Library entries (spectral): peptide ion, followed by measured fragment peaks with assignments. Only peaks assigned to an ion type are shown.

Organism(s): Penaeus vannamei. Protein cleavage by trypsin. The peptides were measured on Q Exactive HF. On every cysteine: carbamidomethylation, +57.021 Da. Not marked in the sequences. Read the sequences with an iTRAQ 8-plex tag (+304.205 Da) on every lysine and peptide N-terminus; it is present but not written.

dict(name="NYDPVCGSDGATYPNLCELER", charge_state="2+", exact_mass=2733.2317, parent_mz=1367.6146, peakList={136.076: (4, "imm. Y"), 175.119: (17, "y1"), 391.253: (3, "a1"), 417.243: (6, "y3"), 419.248: (37, "b1"), 554.316: (14, "a2"), 564.318: (3, "b2-18"), 582.312: (15, "b2"), 680.315: (8, "b3-17"), 697.338: (100, "b3"), 706.315: (5, "y5"), 819.405: (4, "y6"), 865.466: (2, "a5"), 893.462: (6, "b5"), 1013.472: (3, "y8-17"), 1030.498: (23, "y8"), 1053.492: (3, "b6"), 1193.557: (5, "y9"), 1294.597: (5, "y10"), 1312.571: (6, "b9"), 1359.093: (5, "precursor-17^2+"), 1422.662: (21, "y12"), 1681.727: (3, "y15"), 2037.894: (20, "y18")})
ID confidence: 99%

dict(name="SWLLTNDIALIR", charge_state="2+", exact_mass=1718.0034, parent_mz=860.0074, peakList={159.092: (28, "imm. W"), 175.119: (78, "y1"), 271.176: (11, "y2-17"), 288.202: (11, "y2"), 392.238: (70, "b1"), 472.326: (12, "y4"), 550.319: (22, "a2"), 560.307: (26, "b2-18"), 578.318: (35, "b2"), 585.409: (94, "y5"), 691.403: (38, "b3"), 804.489: (21, "b4"), 814.486: (13, "y7"), 851.003: (20, "precursor-18^2+"), 915.526: (37, "y8"), 1028.612: (47, "y9"), 1134.605: (26, "b7"), 1141.697: (50, "y10"), 1327.776: (41, "y11"), 1414.804: (100, "b10-17")})
ID confidence: 99%